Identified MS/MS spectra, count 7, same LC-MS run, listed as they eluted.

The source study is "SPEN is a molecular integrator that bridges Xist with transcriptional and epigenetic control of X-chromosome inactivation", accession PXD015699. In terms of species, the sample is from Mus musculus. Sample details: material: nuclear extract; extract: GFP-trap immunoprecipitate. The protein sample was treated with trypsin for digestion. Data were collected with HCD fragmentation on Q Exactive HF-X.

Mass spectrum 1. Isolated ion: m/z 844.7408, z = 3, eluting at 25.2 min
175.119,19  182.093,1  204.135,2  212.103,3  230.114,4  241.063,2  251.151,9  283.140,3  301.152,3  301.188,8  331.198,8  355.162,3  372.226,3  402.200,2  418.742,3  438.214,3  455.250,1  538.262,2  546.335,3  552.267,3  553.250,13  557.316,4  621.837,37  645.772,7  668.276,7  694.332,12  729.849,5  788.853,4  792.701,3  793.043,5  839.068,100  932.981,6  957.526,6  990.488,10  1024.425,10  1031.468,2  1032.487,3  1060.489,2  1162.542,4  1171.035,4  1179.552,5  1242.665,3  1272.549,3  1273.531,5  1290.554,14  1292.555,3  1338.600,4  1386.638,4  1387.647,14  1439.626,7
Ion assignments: y1 175.12, b4 438.21, b5 553.25, y10++ 557.32, y11++ 621.84, b11++ 645.77, b6 668.28, precursor-NH3+++ 839.07, y16++ 932.98, y9 957.53, y17++ 990.49, b21-NH3++ 1171.04, b21++ 1179.55, y11 1242.67, b11-H2O 1272.55, b11-NH3 1273.53, b11 1290.55
Rank 1: HSGRDDTSRYDERPGPSPLPHR 90%
Monoisotopic mass: 2531.2014 Da
Cleavages seen: 7 of 21
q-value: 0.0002
Protein match: U1 small nuclear ribonucleoprotein 70 kDa (Snrnp70, Q62376)

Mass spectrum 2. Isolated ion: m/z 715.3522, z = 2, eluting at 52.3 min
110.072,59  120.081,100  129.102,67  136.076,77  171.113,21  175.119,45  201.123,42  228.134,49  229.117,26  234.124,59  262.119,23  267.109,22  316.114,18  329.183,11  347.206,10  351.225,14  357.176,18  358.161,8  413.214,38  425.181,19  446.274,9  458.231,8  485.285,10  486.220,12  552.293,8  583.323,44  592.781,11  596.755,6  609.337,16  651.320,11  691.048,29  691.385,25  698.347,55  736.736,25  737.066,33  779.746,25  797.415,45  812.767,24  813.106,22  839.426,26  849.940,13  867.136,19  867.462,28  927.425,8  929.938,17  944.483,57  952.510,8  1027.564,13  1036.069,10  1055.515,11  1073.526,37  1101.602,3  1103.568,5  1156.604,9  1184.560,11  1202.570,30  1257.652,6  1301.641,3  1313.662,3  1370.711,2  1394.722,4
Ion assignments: immonium H 110.07, immonium F 120.08, y1-H2O 129.10, int. GL 171.11, int. VE-CO 201.12, b3 228.13, int. VE 229.12, int. HE 267.11, a4 329.18, b4 357.18, int. VEE 358.16, y3 413.21, b5 486.22, y5 583.32, y10-H2O++ 592.78, y11++ 651.32, y6 698.35, y7 797.42, y8 944.48, y9-H2O 1055.52, y9 1073.53, y10-H2O 1184.56, y10 1202.57, y11 1301.64
Rank 1: AGVEEFVDGLHEK 99%
Monoisotopic mass: 1428.6885 Da
Cleavages seen: 8 of 12
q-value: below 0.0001
Protein match: Protein TASOR (Tasor, Q69ZR9)

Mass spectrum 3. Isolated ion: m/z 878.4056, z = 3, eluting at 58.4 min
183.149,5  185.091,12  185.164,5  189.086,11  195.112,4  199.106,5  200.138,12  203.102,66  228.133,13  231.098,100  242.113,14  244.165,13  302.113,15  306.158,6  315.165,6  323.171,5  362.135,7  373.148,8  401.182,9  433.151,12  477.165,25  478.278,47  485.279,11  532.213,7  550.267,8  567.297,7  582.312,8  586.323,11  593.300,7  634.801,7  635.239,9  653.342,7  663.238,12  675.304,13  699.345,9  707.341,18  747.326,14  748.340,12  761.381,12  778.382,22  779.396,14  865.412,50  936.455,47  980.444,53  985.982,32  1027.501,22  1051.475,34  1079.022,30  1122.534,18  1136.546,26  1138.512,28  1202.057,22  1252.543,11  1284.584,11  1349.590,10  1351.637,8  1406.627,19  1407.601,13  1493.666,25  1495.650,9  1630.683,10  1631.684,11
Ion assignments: a2 203.10, b2 231.10, int. SGP 242.11, int. DW 302.11, b3 362.14, int. DWV 401.18, int. MDW 433.15, b4 477.17, y4 478.28, y5 593.30, b5 663.24, y13++ 675.30, y6 707.34, y15++ 747.33, b13++ 748.34, y7 778.38, y8 865.41, y18++ 936.46, y9 980.44, y19++ 985.98, y10 1051.48, y20++ 1079.02, b9-H2O 1122.53, y21++ 1136.55, y11 1138.51, y22++ 1202.06, y12 1252.54, b11 1284.58, y13 1349.59, y14 1406.63, y15 1493.67, y16 1630.68, y16 iso1 1631.68
Rank 1: TEMDWVLKHSGPNSADSANDGFVR 99%
Monoisotopic mass: 2632.1976 Da
Cleavages seen: 18 of 23
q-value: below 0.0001
Protein match: Heterogeneous nuclear ribonucleoprotein F (Hnrnpf, Q9Z2X1)

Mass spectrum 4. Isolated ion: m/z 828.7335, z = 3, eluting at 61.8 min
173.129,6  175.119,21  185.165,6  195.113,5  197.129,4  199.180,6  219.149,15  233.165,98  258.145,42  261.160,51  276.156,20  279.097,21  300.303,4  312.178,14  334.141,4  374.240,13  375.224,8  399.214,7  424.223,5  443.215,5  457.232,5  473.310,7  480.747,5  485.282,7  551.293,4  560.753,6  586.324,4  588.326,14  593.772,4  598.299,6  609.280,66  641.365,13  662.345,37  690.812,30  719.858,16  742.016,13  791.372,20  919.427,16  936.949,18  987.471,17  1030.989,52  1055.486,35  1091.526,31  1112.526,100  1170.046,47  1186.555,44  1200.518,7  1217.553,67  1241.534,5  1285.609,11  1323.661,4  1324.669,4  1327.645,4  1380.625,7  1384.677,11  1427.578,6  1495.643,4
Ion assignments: a2 233.17, y2-H2O 258.15, b2 261.16, y2 276.16, y3 375.22, b3 424.22, y11++ 662.35, y12++ 719.86, y19+++ 742.02, y16++ 936.95, y17++ 987.47, y18++ 1030.99, b18++ 1055.49, y19++ 1112.53
Rank 1: LFYSTFATDDRREGMTAFVEK 90%
Monoisotopic mass: 2483.1791 Da
Cleavages seen: 8 of 20
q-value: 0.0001
Protein match: Enoyl-CoA hydratase, mitochondrial (Echs1, Q8BH95)

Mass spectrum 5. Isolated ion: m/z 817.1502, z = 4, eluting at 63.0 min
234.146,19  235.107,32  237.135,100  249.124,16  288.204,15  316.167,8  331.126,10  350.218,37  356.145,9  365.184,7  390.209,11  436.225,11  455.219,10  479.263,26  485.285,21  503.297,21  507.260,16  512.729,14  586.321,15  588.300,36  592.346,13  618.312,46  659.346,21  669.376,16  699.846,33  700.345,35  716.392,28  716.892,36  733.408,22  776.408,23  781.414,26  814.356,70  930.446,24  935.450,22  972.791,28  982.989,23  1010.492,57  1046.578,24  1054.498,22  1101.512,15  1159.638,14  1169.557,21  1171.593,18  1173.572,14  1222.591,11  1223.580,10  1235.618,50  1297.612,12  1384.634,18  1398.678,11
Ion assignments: y2 234.15, b2 237.14, b3 350.22, y3 365.18, y4 436.23, b4 479.26, y5 507.26, b5 592.35, y7-H2O 659.35, y9 935.45, y28+++ 972.79, y29+++ 1010.49, y10-H2O 1054.50, y11 1173.57
Rank 1: VHIEIGPDGRVTGEADVEFATHEEAVAAMSK 90%
Monoisotopic mass: 3264.5721 Da
Cleavages seen: 10 of 30
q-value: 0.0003
Protein match: Heterogeneous nuclear ribonucleoprotein F (Hnrnpf, Q9Z2X1)

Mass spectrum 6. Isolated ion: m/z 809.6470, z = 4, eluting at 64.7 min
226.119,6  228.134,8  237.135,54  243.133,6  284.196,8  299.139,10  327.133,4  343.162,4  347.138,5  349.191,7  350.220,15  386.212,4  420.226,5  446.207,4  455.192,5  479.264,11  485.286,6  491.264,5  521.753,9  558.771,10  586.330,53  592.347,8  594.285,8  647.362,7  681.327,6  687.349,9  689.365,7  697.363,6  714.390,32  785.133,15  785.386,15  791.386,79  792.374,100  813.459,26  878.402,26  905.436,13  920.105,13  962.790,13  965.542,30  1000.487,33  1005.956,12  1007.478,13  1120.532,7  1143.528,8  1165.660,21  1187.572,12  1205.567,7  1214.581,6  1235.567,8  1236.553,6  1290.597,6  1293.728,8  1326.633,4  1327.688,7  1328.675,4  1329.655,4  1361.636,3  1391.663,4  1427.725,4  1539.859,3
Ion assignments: b2 237.14, y3 349.19, b3 350.22, y4 420.23, b4 479.26, y5 491.26, y10++ 521.75, b5 592.35, y13++ 681.33, y23+++ 792.37, y9 905.44, y28+++ 962.79, y29+++ 1000.49, y11 1143.53, y12 1214.58, y13 1361.64
Rank 1: VHIEIGPDGRVTGEADVEFATHEDAVAAMAK 90%
Monoisotopic mass: 3234.5615 Da
Cleavages seen: 13 of 30
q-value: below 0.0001
Protein match: Heterogeneous nuclear ribonucleoprotein H2 (Hnrnph2, P70333)

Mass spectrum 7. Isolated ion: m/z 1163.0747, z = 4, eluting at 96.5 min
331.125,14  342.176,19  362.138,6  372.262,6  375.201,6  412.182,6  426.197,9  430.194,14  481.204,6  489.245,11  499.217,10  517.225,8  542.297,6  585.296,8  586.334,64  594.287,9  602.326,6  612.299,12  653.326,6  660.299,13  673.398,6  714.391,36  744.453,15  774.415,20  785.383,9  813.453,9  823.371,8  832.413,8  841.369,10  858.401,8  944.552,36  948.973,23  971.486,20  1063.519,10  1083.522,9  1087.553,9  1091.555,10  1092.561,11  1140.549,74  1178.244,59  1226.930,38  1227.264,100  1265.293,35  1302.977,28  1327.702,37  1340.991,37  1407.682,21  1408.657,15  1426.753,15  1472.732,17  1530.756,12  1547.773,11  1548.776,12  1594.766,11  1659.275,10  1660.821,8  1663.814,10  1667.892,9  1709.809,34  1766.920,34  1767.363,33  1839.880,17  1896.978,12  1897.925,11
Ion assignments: int. NES 331.13, int. LNN 342.18, int. NLF 375.20, b4-H2O 412.18, b4 430.19, int. NNLF 489.25, b5-H2O 499.22, b5 517.23, y10++ 586.33, b6-H2O 612.30, y5 673.40, y13++ 774.42, b8-NH3 841.37, b8 858.40, y8 944.55, y16++ 948.97, b9 971.49, y27+++ 1063.52, y31+++ 1226.93, y31+++ iso1 1227.26, y25++ 1472.73, y27++ 1594.77, y28++ 1659.28, y29++ 1709.81, y31++ 1839.88, y16 1896.98
Rank 1: SVNESLNNLFITEEDYQALRTSIDAYDNFDNISLAQRLEK 90%
Monoisotopic mass: 4648.2569 Da
Cleavages seen: 13 of 39
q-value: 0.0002